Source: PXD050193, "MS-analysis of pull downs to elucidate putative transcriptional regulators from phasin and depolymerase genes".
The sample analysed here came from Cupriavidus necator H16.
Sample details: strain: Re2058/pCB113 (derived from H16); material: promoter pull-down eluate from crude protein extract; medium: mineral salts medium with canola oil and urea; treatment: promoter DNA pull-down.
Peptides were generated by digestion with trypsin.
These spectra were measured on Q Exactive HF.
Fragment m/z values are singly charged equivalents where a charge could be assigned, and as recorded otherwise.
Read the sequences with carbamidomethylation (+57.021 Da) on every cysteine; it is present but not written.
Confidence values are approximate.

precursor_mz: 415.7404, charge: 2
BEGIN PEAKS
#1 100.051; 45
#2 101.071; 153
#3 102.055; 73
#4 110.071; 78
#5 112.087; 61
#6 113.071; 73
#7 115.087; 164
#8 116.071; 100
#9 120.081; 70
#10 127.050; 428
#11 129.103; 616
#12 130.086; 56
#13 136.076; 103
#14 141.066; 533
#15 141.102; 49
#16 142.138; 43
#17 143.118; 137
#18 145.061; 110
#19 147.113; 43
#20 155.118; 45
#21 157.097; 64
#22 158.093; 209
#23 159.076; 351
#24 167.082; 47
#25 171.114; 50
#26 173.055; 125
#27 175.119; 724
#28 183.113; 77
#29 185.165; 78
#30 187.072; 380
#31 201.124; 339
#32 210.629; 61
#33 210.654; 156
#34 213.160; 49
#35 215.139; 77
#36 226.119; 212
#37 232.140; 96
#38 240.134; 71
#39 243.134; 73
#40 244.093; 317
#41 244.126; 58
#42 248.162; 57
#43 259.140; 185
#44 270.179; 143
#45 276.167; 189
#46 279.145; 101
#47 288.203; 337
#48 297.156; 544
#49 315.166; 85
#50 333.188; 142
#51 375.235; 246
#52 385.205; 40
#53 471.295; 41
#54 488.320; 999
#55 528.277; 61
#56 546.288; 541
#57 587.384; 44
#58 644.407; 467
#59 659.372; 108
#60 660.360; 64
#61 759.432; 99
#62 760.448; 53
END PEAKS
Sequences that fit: {"ADGVLVTR": "99%"}
Mods: none
Chemical formula: C35H63N11O12
Precursor mass error: +0.6 ppm
Intensity explained: 39%
Bonds covered: 7 of 7
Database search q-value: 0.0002
Protein: FadR family transcriptional regulator (H16_A1320, Q0KC11)
Position in protein: 59-66
Neutral mass: 829.466 Da
Residues whose order the peaks leave open: none
Identified fragments: [(112.09, "immonium R-NH3"), (158.09, "y1-NH3"), (159.08, "a2"), (175.12, "y1"), (187.07, "b2"), (244.09, "b3"), (259.14, "y2-NH3"), (276.17, "y2"), (375.24, "y3"), (471.30, "y4-NH3"), (488.32, "y4"), (587.38, "y5"), (644.41, "y6"), (759.43, "y7")]